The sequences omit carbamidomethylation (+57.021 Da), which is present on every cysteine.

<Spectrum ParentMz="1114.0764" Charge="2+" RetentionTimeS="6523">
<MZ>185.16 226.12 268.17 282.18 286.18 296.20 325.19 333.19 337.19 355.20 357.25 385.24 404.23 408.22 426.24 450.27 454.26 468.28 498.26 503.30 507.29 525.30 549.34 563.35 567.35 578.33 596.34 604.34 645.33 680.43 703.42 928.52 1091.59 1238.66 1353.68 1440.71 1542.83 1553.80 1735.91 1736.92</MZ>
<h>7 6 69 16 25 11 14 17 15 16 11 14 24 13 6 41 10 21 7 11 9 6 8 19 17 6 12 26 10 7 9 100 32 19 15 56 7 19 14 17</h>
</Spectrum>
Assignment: no peptide assigned
Neutral mass: 2226.138 Da

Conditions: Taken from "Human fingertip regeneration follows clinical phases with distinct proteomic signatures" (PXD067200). Organism of origin: Homo sapiens. Sample conditions: material: wound fluid; clinical group: fingertip amputation wound; treatment: silicone finger cap. Digested with trypsin. Mass spectrometer used: Q Exactive HF.